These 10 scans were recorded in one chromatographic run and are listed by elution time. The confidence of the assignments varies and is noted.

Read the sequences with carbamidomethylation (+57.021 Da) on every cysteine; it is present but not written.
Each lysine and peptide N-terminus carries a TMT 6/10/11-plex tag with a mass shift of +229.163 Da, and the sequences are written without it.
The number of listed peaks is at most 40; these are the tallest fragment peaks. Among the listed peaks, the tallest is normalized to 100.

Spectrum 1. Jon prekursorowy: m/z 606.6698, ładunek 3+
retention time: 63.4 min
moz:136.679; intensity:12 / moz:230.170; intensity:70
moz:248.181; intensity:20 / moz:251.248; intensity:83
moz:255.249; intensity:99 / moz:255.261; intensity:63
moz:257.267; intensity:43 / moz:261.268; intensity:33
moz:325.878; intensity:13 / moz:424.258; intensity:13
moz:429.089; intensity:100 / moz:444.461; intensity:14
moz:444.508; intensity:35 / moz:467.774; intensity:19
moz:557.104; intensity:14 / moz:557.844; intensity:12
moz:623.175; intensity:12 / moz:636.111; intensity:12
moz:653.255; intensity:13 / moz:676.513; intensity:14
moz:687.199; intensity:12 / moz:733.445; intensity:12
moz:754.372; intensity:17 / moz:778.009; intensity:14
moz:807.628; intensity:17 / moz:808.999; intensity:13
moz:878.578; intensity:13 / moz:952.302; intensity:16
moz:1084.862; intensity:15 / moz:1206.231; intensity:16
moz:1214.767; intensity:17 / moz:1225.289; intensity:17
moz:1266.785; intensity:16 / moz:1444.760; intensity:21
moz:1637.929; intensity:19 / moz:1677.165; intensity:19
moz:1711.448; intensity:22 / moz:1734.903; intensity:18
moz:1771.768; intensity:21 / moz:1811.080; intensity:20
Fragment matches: -
Suggested sequence: no peptide assigned

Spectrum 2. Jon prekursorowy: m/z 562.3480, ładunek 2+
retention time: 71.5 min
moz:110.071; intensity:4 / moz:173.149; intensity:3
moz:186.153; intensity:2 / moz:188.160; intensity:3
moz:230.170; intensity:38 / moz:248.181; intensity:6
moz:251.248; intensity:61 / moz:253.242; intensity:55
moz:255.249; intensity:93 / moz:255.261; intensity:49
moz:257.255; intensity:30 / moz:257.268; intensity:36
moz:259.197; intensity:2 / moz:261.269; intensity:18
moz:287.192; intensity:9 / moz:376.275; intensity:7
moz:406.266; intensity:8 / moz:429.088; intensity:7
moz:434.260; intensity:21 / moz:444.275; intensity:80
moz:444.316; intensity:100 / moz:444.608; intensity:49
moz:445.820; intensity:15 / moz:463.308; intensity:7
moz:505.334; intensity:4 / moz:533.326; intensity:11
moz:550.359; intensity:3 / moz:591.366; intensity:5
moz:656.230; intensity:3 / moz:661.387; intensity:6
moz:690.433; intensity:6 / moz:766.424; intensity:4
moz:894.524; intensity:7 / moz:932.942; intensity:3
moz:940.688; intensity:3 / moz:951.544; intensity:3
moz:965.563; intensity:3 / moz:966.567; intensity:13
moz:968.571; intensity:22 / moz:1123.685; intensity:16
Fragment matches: -
Suggested sequence: no confident match

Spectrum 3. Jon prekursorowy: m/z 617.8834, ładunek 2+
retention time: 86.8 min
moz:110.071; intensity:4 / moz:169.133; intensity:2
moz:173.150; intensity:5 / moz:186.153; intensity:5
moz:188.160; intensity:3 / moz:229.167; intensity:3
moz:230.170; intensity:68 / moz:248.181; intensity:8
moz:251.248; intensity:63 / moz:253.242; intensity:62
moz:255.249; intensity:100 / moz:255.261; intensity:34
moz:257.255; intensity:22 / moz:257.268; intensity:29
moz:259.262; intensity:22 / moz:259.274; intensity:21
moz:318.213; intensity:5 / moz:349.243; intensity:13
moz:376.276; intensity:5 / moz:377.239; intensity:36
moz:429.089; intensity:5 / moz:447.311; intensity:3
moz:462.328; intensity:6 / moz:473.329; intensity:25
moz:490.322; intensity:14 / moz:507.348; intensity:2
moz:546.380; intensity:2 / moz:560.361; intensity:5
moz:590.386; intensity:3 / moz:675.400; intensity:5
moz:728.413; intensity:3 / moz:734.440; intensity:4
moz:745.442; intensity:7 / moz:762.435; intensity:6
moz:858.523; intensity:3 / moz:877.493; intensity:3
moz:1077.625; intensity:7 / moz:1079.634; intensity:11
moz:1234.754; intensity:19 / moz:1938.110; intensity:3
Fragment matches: y1 +K (376.276) | y2 +P (473.329) | y3 +S (560.361) | y5 +QG (745.442) | y6 +I (858.523) | b1 +F (377.239) | b2 +I (490.322) | b4 +QG (675.400) | b5 +S (762.435) | y5-NH3 (728.413) | a1 (349.243) | a2 (462.328) | a3 (590.386) | a5 (734.440) | precursor (1234.754) | whole tag (230.170)
Suggested sequence: FIQGSPK, probability 0.85

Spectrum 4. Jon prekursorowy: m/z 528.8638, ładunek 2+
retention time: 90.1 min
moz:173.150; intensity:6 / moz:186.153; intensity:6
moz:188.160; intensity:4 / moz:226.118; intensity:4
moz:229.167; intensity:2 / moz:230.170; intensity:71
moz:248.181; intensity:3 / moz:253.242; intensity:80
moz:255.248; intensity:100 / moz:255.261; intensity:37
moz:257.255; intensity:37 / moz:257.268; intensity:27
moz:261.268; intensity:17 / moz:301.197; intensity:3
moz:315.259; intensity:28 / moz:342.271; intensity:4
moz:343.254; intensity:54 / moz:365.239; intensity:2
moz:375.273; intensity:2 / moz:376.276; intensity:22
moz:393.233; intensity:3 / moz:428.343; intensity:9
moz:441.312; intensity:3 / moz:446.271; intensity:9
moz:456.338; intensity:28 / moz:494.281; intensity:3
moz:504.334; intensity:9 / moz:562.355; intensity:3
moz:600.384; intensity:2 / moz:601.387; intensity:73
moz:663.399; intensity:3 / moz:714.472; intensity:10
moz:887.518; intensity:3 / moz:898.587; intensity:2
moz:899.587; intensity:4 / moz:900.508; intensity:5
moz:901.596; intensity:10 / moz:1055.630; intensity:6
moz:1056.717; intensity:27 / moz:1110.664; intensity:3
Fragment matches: -
Suggested sequence: unknown

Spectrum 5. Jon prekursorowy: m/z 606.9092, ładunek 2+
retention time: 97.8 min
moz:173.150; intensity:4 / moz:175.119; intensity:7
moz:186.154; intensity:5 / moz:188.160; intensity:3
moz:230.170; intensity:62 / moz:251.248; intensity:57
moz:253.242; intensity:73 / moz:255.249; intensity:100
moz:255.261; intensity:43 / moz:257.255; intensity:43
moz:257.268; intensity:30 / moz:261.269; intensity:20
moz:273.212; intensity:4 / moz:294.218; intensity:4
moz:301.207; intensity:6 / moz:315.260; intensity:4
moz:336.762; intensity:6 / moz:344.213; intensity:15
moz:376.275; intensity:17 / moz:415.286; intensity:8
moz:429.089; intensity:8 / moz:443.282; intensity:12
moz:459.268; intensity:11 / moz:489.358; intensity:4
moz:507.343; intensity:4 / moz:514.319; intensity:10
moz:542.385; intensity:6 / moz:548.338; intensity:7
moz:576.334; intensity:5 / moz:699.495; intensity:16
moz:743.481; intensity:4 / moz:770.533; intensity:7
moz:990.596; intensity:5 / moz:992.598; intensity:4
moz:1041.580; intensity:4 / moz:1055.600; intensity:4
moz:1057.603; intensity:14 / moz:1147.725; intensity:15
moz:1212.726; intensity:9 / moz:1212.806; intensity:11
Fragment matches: -
Suggested sequence: none found

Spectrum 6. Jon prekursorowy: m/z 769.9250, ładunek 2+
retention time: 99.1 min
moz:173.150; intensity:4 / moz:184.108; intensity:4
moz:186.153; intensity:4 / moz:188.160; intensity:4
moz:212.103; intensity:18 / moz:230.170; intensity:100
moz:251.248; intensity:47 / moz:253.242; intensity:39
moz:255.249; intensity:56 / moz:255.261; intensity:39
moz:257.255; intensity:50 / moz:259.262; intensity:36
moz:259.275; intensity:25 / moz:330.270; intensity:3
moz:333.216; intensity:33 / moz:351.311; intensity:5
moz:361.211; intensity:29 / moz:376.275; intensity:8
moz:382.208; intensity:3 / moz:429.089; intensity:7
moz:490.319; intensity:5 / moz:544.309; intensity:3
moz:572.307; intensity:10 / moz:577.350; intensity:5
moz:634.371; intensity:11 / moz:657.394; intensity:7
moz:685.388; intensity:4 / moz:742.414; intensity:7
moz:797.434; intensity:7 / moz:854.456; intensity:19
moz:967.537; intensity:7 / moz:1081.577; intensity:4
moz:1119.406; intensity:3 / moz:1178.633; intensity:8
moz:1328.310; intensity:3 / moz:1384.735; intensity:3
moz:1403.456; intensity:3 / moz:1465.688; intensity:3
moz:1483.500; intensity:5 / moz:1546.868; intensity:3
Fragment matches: y1 +K (376.275) | y5 (854.456) | y6 +L (967.537) | y7 +N (1081.577) | y8 +P (1178.633) | b1 +M (361.211) | b3 +PN (572.307) | b4 +L (685.388) | a1 (333.216) | a3 (544.309) | a4 (657.394) | whole tag (230.170)
Suggested sequence: MPNLMLM(ox)SK, probability 0.20 / MPNLM(ox)LMSK, probability 0.20
These differ only in where the modification sits.

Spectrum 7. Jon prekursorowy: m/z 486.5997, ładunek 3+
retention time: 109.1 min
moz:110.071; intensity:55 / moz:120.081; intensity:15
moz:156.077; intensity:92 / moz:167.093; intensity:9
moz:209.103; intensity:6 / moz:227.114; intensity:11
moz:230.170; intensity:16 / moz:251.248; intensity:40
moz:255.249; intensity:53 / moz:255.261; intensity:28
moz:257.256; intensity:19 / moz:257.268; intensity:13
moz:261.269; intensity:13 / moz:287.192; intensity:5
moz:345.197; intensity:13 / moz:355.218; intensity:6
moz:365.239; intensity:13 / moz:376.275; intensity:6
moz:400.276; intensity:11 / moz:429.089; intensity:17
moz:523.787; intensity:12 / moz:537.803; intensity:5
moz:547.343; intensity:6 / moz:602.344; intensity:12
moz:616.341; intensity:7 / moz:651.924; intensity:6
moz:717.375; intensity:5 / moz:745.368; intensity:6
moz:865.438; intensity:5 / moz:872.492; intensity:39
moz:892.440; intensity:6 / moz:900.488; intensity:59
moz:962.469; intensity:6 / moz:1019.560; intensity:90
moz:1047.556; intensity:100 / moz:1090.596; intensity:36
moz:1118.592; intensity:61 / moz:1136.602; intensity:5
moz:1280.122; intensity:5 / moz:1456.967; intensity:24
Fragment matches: -
Suggested sequence: unidentified

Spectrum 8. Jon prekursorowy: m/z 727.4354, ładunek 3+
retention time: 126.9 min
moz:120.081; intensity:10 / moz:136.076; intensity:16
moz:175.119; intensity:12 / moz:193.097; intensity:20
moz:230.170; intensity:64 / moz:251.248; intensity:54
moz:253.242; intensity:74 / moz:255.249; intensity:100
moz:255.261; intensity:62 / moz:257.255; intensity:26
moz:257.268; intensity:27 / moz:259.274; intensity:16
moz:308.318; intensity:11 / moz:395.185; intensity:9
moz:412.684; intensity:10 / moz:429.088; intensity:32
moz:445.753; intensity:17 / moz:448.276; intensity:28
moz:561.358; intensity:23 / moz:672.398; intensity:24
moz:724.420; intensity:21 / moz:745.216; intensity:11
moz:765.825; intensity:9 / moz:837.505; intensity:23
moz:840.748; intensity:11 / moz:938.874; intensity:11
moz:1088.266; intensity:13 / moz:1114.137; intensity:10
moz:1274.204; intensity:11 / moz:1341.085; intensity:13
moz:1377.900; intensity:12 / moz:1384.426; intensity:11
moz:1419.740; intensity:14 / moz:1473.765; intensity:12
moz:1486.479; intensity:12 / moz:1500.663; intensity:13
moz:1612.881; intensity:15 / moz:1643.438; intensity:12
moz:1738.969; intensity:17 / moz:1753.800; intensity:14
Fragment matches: y8^2 (672.398) | b2 +FA (448.276) | b3 +I (561.358) | b4 +Y (724.420) | b5 +L (837.505) | imm F (120.081) | imm Y (136.076) | whole tag (230.170)
Suggested sequence: FAIYLPPKAETDK, probability 0.65

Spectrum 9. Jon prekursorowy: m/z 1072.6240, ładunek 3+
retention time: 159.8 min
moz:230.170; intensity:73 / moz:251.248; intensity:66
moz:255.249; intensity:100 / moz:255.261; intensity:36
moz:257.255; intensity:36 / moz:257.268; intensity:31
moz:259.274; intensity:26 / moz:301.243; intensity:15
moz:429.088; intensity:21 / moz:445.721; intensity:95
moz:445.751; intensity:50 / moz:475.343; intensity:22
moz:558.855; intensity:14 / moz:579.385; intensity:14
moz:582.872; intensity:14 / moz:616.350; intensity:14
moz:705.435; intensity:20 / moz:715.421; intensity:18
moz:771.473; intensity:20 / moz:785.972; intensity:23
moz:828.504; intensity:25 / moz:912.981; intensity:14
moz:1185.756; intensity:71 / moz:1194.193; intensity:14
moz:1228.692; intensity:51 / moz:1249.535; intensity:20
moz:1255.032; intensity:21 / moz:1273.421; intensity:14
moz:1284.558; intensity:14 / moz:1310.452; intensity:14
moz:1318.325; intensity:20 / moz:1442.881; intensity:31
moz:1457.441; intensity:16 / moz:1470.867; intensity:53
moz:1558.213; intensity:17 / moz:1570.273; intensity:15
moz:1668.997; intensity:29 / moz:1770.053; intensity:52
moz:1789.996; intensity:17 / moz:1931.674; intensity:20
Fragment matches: y2 +VK (475.343) | y4 +TE (705.435) | y18^2 (1194.193) | b4 (616.350) | b5 +V (715.421) | b6 +L (828.504) | b7 +K (1185.756) | b10 +PGM (1470.867) | b12 +VV (1668.997) | b13 +T (1770.053) | a1 (301.243) | a10 (1442.881) | whole tag (230.170)
Suggested sequence: VETGVLKPGMVVTFAPPNLTTEVK as its M+1 isotope, probability 0.75

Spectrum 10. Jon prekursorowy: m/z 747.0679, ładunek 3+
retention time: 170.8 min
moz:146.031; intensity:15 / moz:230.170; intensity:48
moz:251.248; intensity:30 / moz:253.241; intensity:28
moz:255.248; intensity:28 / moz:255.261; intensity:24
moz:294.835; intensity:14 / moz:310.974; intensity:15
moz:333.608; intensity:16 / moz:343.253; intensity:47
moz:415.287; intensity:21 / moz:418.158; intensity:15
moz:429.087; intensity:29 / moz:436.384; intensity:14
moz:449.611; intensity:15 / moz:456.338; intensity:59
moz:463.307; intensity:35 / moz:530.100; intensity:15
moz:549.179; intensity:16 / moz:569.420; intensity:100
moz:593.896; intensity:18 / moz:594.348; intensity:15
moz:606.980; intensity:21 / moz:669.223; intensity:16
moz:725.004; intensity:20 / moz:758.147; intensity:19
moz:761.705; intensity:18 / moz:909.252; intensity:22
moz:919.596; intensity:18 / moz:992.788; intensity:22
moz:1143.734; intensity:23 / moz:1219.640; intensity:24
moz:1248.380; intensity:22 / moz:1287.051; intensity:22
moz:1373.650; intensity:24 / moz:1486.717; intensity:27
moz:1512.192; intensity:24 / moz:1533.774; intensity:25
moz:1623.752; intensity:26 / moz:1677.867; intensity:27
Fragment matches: y2 +SK (463.307) | y3 +M (594.348) | b1 +L (343.253) | b2 +L (456.338) | b3 +L (569.420) | whole tag (230.170)
Suggested sequence: LLLPFSCDDLNQMSK, probability 0.75

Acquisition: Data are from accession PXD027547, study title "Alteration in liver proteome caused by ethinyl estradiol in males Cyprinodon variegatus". The sample under study is from Cyprinodon variegatus. Sample details: run type: fraction series; material: liver; sex: male; TMT mix: 5 ethinyl estradiol 100 ng/L pools and 5 solvent control (DMSO) pools; time: 7 days exposure. Proteolytic enzyme: trypsin. The mass spectrometer used for acquisition was LTQ Orbitrap Elite.